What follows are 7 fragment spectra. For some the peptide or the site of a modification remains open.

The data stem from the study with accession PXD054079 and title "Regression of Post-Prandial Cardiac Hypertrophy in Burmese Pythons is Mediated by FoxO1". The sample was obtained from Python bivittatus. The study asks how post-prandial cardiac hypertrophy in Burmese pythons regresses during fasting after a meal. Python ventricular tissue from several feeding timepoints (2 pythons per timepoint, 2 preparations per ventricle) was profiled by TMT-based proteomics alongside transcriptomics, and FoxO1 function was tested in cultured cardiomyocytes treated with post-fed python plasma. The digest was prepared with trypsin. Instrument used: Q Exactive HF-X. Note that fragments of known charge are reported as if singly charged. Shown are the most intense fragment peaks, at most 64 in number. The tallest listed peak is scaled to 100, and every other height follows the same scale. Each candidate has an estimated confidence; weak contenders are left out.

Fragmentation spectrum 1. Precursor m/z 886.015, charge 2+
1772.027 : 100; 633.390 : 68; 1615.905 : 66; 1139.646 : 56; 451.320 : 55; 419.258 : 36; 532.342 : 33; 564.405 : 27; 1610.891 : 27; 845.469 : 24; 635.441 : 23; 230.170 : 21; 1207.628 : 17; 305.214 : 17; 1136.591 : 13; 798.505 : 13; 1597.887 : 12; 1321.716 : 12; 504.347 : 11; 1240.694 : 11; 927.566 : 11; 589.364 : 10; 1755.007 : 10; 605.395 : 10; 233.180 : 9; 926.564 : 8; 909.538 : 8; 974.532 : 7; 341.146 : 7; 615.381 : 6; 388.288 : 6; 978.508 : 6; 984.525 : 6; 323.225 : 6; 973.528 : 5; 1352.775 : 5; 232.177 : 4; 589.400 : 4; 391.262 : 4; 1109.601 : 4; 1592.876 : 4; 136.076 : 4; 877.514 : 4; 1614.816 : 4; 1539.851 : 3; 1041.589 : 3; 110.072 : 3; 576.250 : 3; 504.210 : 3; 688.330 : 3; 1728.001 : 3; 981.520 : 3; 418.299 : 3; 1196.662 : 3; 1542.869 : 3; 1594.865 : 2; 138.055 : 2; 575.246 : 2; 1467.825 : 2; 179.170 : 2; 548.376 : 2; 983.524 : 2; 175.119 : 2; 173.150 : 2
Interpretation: [TMTpro]-NLTPDQYALK[TMTpro] (very strong, 99%)
Fragment assignments:
1772.027 : 100 = ?; 633.390 : 68 = b(3); 1615.905 : 66 = ?; 1139.646 : 56 = ?; 451.320 : 55 = y(1); 419.258 : 36 = b(1); 532.342 : 33 = b(2); 564.405 : 27 = y(2); 1610.891 : 27 = ?; 845.469 : 24 = b(5); 635.441 : 23 = y(3); 230.170 : 21 = ?; 1207.628 : 17 = b(8); 305.214 : 17 = intact tag; 1136.591 : 13 = b(7); 798.505 : 13 = y(4); 1597.887 : 12 = ?; 1321.716 : 12 = ?; 504.347 : 11 = a(2); 1240.694 : 11 = ?; 927.566 : 11 = ?; 589.364 : 10 = ?; 1755.007 : 10 = ?; 605.395 : 10 = a(3); 233.180 : 9 = ?; 926.564 : 8 = y(5); 909.538 : 8 = y(5)-NH3; 974.532 : 7 = ?; 341.146 : 7 = internal PDQ; 615.381 : 6 = b(3)-H2O; 388.288 : 6 = ?; 978.508 : 6 = ?; 984.525 : 6 = ?; 323.225 : 6 = ?; 973.528 : 5 = b(6); 1352.775 : 5 = y(9); 232.177 : 4 = ?; 589.400 : 4 = ?; 391.262 : 4 = a(1); 1109.601 : 4 = ?; 1592.876 : 4 = ?; 136.076 : 4 = imm(Y); 877.514 : 4 = ?; 1614.816 : 4 = ?; 1539.851 : 3 = ?; 1041.589 : 3 = y(6); 110.072 : 3 = ?; 576.250 : 3 = ?; 504.210 : 3 = internal PDQY; 688.330 : 3 = internal PDQYAL; 1728.001 : 3 = ?; 981.520 : 3 = ?; 418.299 : 3 = ?; 1196.662 : 3 = ?; 1542.869 : 3 = ?; 1594.865 : 2 = ?; 138.055 : 2 = ?; 575.246 : 2 = internal PDQYA; 1467.825 : 2 = ?; 179.170 : 2 = ?; 548.376 : 2 = ?; 983.524 : 2 = ?; 175.119 : 2 = ?; 173.150 : 2 = ?

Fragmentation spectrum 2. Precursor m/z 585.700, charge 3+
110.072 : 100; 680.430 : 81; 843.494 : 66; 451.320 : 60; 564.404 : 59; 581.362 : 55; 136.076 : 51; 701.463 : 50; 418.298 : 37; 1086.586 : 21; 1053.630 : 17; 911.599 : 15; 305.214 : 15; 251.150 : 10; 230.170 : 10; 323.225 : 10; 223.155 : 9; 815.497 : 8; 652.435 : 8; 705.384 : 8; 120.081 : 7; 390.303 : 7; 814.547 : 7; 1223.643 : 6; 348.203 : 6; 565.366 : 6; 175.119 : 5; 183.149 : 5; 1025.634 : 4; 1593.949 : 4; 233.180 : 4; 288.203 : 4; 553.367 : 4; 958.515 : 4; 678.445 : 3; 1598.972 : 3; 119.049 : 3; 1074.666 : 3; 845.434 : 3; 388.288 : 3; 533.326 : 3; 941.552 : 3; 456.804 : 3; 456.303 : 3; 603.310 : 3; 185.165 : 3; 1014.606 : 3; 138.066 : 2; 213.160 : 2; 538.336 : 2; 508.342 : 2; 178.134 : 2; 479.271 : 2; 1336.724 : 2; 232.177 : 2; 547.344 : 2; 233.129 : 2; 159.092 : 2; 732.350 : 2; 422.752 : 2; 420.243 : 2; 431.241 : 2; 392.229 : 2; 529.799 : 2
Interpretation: [TMTpro]-LYVYPLHLK[TMTpro] selected as M+1 (very strong, 99%)
Fragment assignments:
110.072 : 100 = imm(H); 680.430 : 81 = b(3); 843.494 : 66 = b(4); 451.320 : 60 = y(1); 564.404 : 59 = y(2); 581.362 : 55 = b(2); 136.076 : 51 = imm(Y); 701.463 : 50 = y(3); 418.298 : 37 = b(1); 1086.586 : 21 = ?; 1053.630 : 17 = b(6); 911.599 : 15 = y(5); 305.214 : 15 = intact tag; 251.150 : 10 = internal LH; 230.170 : 10 = ?; 323.225 : 10 = ?; 223.155 : 9 = internal LH-CO; 815.497 : 8 = a(4); 652.435 : 8 = a(3); 705.384 : 8 = ?; 120.081 : 7 = ?; 390.303 : 7 = a(1); 814.547 : 7 = y(4); 1223.643 : 6 = ?; 348.203 : 6 = internal PLH; 565.366 : 6 = ?; 175.119 : 5 = ?; 183.149 : 5 = ?; 1025.634 : 4 = a(6); 1593.949 : 4 = ?; 233.180 : 4 = ?; 288.203 : 4 = ?; 553.367 : 4 = a(2); 958.515 : 4 = ?; 678.445 : 3 = ?; 1598.972 : 3 = ?; 119.049 : 3 = ?; 1074.666 : 3 = y(6); 845.434 : 3 = ?; 388.288 : 3 = ?; 533.326 : 3 = ?; 941.552 : 3 = ?; 456.804 : 3 = y(5) 2+ isotope; 456.303 : 3 = y(5) 2+; 603.310 : 3 = ?; 185.165 : 3 = ?; 1014.606 : 3 = ?; 138.066 : 2 = ?; 213.160 : 2 = ?; 538.336 : 2 = ?; 508.342 : 2 = ?; 178.134 : 2 = ?; 479.271 : 2 = ?; 1336.724 : 2 = ?; 232.177 : 2 = ?; 547.344 : 2 = ?; 233.129 : 2 = ?; 159.092 : 2 = ?; 732.350 : 2 = ?; 422.752 : 2 = ?; 420.243 : 2 = ?; 431.241 : 2 = ?; 392.229 : 2 = ?; 529.799 : 2 = ?

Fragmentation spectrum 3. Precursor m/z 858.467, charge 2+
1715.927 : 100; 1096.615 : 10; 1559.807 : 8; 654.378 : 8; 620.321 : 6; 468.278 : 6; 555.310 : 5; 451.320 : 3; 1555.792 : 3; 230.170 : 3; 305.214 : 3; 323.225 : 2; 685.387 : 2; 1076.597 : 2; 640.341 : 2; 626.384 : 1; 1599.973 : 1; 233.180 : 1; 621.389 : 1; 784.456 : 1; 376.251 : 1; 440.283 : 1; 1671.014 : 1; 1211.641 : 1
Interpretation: [TMTpro]-AEDPVFLPSPPSR (strong, 85%)
Fragment assignments:
1715.927 : 100 = precursor; 1096.615 : 10 = y(10); 1559.807 : 8 = ?; 654.378 : 8 = ?; 620.321 : 6 = b(3); 468.278 : 6 = ?; 555.310 : 5 = ?; 451.320 : 3 = ?; 1555.792 : 3 = ?; 230.170 : 3 = ?; 305.214 : 3 = intact tag; 323.225 : 2 = ?; 685.387 : 2 = ?; 1076.597 : 2 = b(7); 640.341 : 2 = y(6); 626.384 : 1 = ?; 1599.973 : 1 = ?; 233.180 : 1 = ?; 621.389 : 1 = ?; 784.456 : 1 = ?; 376.251 : 1 = b(1); 440.283 : 1 = ?; 1671.014 : 1 = ?; 1211.641 : 1 = y(11)

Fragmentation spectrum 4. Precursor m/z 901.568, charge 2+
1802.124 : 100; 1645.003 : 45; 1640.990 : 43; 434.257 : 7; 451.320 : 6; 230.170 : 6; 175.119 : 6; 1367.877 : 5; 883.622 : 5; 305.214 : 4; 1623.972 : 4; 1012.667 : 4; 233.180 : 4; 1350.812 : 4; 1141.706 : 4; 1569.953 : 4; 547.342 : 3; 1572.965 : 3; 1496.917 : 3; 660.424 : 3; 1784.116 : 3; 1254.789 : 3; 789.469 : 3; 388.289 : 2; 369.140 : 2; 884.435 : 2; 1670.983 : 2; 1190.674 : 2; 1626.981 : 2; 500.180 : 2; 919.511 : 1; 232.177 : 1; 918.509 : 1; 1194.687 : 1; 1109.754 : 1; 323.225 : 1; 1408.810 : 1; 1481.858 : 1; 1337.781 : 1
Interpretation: [TMTpro]-ELLEEK[TMTpro]K[TMTpro] selected as M+1 (very strong, 99%)
Fragment assignments:
1802.124 : 100 = ?; 1645.003 : 45 = ?; 1640.990 : 43 = ?; 434.257 : 7 = b(1); 451.320 : 6 = y(1); 230.170 : 6 = ?; 175.119 : 6 = ?; 1367.877 : 5 = y(6); 883.622 : 5 = y(2); 305.214 : 4 = intact tag; 1623.972 : 4 = ?; 1012.667 : 4 = y(3); 233.180 : 4 = ?; 1350.812 : 4 = b(6); 1141.706 : 4 = y(4); 1569.953 : 4 = ?; 547.342 : 3 = b(2); 1572.965 : 3 = ?; 1496.917 : 3 = ?; 660.424 : 3 = b(3); 1784.116 : 3 = ?; 1254.789 : 3 = y(5); 789.469 : 3 = b(4); 388.289 : 2 = ?; 369.140 : 2 = ?; 884.435 : 2 = ?; 1670.983 : 2 = ?; 1190.674 : 2 = ?; 1626.981 : 2 = ?; 500.180 : 2 = ?; 919.511 : 1 = b(5) isotope; 232.177 : 1 = ?; 918.509 : 1 = b(5); 1194.687 : 1 = ?; 1109.754 : 1 = ?; 323.225 : 1 = ?; 1408.810 : 1 = ?; 1481.858 : 1 = ?; 1337.781 : 1 = ?

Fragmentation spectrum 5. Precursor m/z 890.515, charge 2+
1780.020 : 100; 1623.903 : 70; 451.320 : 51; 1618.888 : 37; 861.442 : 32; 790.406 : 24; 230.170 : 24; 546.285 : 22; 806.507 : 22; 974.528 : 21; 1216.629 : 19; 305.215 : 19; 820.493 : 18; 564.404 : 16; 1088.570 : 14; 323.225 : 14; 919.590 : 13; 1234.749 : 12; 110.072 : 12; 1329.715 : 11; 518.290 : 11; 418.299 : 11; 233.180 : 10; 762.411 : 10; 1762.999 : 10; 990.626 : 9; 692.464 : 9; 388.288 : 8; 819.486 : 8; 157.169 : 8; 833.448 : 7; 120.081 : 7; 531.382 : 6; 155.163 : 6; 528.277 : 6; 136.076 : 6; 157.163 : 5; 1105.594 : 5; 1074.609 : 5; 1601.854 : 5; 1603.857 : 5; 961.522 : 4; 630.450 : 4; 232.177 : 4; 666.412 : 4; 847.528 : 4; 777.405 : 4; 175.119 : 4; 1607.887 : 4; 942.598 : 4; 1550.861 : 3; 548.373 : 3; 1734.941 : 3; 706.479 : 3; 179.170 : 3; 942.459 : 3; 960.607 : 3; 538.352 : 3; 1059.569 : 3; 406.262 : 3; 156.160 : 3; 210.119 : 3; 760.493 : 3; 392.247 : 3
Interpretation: [TMTpro]-D[Dehydrated]GSPFALNQLK[TMTpro] (weak, 45%); else [TMTpro]-DGS[Dehydrated]PFALNQLK[TMTpro] (weak, 40%)
The fragments leave the site open.
Fragment assignments, assuming the first:
1780.020 : 100 = precursor; 1623.903 : 70 = ?; 451.320 : 51 = y(1); 1618.888 : 37 = ?; 861.442 : 32 = b(6); 790.406 : 24 = b(5); 230.170 : 24 = ?; 546.285 : 22 = b(3); 806.507 : 22 = y(4); 974.528 : 21 = b(7); 1216.629 : 19 = b(9); 305.215 : 19 = intact tag; 820.493 : 18 = ?; 564.404 : 16 = y(2); 1088.570 : 14 = b(8); 323.225 : 14 = ?; 919.590 : 13 = y(5); 1234.749 : 12 = y(8); 110.072 : 12 = ?; 1329.715 : 11 = b(10); 518.290 : 11 = a(3); 418.299 : 11 = ?; 233.180 : 10 = ?; 762.411 : 10 = a(5); 1762.999 : 10 = ?; 990.626 : 9 = y(6); 692.464 : 9 = y(3); 388.288 : 8 = ?; 819.486 : 8 = ?; 157.169 : 8 = ?; 833.448 : 7 = a(6); 120.081 : 7 = imm(F); 531.382 : 6 = ?; 155.163 : 6 = ?; 528.277 : 6 = b(3)-H2O; 136.076 : 6 = ?; 157.163 : 5 = ?; 1105.594 : 5 = ?; 1074.609 : 5 = ?; 1601.854 : 5 = ?; 1603.857 : 5 = ?; 961.522 : 4 = ?; 630.450 : 4 = ?; 232.177 : 4 = ?; 666.412 : 4 = ?; 847.528 : 4 = ?; 777.405 : 4 = ?; 175.119 : 4 = ?; 1607.887 : 4 = ?; 942.598 : 4 = ?; 1550.861 : 3 = ?; 548.373 : 3 = ?; 1734.941 : 3 = ?; 706.479 : 3 = ?; 179.170 : 3 = ?; 942.459 : 3 = ?; 960.607 : 3 = ?; 538.352 : 3 = ?; 1059.569 : 3 = ?; 406.262 : 3 = ?; 156.160 : 3 = ?; 210.119 : 3 = ?; 760.493 : 3 = ?; 392.247 : 3 = ?

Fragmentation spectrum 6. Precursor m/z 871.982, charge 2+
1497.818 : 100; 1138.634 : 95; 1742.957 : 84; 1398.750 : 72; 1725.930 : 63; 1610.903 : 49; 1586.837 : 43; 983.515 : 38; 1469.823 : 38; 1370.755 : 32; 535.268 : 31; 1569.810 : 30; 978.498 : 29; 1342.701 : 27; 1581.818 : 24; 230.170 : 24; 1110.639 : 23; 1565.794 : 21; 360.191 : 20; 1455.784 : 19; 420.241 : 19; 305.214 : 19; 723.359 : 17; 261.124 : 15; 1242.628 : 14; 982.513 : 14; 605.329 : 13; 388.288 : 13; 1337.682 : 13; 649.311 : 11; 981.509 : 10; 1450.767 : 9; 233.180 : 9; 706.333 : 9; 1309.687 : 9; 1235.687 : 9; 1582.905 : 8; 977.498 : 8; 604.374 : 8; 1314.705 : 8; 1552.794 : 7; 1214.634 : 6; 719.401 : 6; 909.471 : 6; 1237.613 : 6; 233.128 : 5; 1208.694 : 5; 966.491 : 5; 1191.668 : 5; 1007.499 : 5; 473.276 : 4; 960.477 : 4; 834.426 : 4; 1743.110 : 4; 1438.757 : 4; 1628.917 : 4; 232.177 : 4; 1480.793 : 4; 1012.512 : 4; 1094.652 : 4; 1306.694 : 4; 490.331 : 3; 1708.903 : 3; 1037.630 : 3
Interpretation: [TMTpro]-DDNGK[TMTpro]PYVLN (very strong, 99%)
Fragment assignments:
1497.818 : 100 = b(8); 1138.634 : 95 = b(5); 1742.957 : 84 = precursor; 1398.750 : 72 = b(7); 1725.930 : 63 = ?; 1610.903 : 49 = b(9); 1586.837 : 43 = ?; 983.515 : 38 = ?; 1469.823 : 38 = a(8); 1370.755 : 32 = a(7); 535.268 : 31 = b(2); 1569.810 : 30 = ?; 978.498 : 29 = ?; 1342.701 : 27 = ?; 1581.818 : 24 = ?; 230.170 : 24 = ?; 1110.639 : 23 = a(5); 1565.794 : 21 = ?; 360.191 : 20 = internal PYV; 1455.784 : 19 = ?; 420.241 : 19 = b(1); 305.214 : 19 = intact tag; 723.359 : 17 = ?; 261.124 : 15 = ?; 1242.628 : 14 = ?; 982.513 : 14 = ?; 605.329 : 13 = y(5); 388.288 : 13 = ?; 1337.682 : 13 = ?; 649.311 : 11 = b(3); 981.509 : 10 = ?; 1450.767 : 9 = ?; 233.180 : 9 = ?; 706.333 : 9 = b(4); 1309.687 : 9 = ?; 1235.687 : 9 = b(6); 1582.905 : 8 = a(9); 977.498 : 8 = ?; 604.374 : 8 = internal NGK[TMTpro]; 1314.705 : 8 = ?; 1552.794 : 7 = ?; 1214.634 : 6 = ?; 719.401 : 6 = internal DNGK[TMTpro]; 909.471 : 6 = ?; 1237.613 : 6 = ?; 233.128 : 5 = ?; 1208.694 : 5 = y(8); 966.491 : 5 = ?; 1191.668 : 5 = y(8)-NH3; 1007.499 : 5 = ?; 473.276 : 4 = internal PYVL; 960.477 : 4 = ?; 834.426 : 4 = ?; 1743.110 : 4 = ?; 1438.757 : 4 = ?; 1628.917 : 4 = ?; 232.177 : 4 = ?; 1480.793 : 4 = b(8)-NH3; 1012.512 : 4 = ?; 1094.652 : 4 = y(7); 1306.694 : 4 = y(9)-NH3; 490.331 : 3 = ?; 1708.903 : 3 = ?; 1037.630 : 3 = y(6)

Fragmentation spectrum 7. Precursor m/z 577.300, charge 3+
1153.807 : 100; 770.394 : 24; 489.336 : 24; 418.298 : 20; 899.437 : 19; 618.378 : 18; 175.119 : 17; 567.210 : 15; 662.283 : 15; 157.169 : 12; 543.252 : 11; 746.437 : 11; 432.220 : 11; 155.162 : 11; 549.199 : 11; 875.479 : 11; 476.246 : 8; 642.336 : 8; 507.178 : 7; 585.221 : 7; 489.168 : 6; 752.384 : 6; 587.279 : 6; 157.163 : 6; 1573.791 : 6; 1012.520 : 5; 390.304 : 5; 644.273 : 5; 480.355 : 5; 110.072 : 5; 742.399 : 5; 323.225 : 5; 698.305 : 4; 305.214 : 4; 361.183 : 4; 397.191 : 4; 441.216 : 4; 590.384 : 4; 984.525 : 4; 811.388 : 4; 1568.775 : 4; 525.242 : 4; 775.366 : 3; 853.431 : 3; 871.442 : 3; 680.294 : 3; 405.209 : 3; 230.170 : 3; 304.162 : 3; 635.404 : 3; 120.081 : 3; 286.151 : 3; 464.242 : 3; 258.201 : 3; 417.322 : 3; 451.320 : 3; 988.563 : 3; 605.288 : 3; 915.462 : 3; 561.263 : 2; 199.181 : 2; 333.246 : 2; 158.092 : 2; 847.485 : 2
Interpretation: [TMTpro]-LAEQELLEATER plus an aluminium ion in place of three protons (+23.958 Da), site not determined (strong, 90%)
Fragment assignments:
1153.807 : 100 = ?; 770.394 : 24 = b(4); 489.336 : 24 = b(2); 418.298 : 20 = b(1); 899.437 : 19 = b(5); 618.378 : 18 = ?; 175.119 : 17 = y(1); 567.210 : 15 = ?; 662.283 : 15 = ?; 157.169 : 12 = ?; 543.252 : 11 = ?; 746.437 : 11 = ?; 432.220 : 11 = ?; 155.162 : 11 = ?; 549.199 : 11 = ?; 875.479 : 11 = ?; 476.246 : 8 = y(4); 642.336 : 8 = b(3); 507.178 : 7 = ?; 585.221 : 7 = ?; 489.168 : 6 = ?; 752.384 : 6 = b(4)-H2O; 587.279 : 6 = y(5)-H2O; 157.163 : 6 = ?; 1573.791 : 6 = ?; 1012.520 : 5 = b(6); 390.304 : 5 = a(1); 644.273 : 5 = ?; 480.355 : 5 = ?; 110.072 : 5 = ?; 742.399 : 5 = a(4); 323.225 : 5 = ?; 698.305 : 4 = ?; 305.214 : 4 = intact tag; 361.183 : 4 = ?; 397.191 : 4 = ?; 441.216 : 4 = ?; 590.384 : 4 = ?; 984.525 : 4 = a(6); 811.388 : 4 = ?; 1568.775 : 4 = ?; 525.242 : 4 = ?; 775.366 : 3 = ?; 853.431 : 3 = ?; 871.442 : 3 = a(5); 680.294 : 3 = ?; 405.209 : 3 = y(3); 230.170 : 3 = ?; 304.162 : 3 = y(2); 635.404 : 3 = ?; 120.081 : 3 = ?; 286.151 : 3 = y(2)-H2O; 464.242 : 3 = ?; 258.201 : 3 = ?; 417.322 : 3 = ?; 451.320 : 3 = ?; 988.563 : 3 = ?; 605.288 : 3 = y(5); 915.462 : 3 = ?; 561.263 : 2 = ?; 199.181 : 2 = ?; 333.246 : 2 = ?; 158.092 : 2 = y(1)-NH3; 847.485 : 2 = ?